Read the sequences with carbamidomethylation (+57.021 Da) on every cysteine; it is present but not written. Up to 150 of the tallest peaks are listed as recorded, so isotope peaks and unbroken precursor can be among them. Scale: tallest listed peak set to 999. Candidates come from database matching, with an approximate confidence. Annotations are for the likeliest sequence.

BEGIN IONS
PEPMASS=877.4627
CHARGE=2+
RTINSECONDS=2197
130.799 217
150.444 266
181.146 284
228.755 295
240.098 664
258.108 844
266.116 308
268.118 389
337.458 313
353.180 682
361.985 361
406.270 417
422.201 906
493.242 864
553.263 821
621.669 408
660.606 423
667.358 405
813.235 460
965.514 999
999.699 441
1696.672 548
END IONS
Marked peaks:
m/z 240.10: b2-H2O
m/z 258.11: b2
m/z 353.18: b3-H2O
m/z 553.26: y5
m/z 965.51: y8
Best candidate: EQLSAFIWLLYDGAK (60%)

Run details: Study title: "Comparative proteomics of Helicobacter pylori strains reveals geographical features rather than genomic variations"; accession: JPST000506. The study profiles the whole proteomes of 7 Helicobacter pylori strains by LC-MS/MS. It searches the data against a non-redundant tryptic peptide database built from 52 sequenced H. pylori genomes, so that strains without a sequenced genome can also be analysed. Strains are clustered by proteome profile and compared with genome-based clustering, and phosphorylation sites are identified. Sample details: organism: Helicobacter pylori. Proteins were subjected to digestion with trypsin.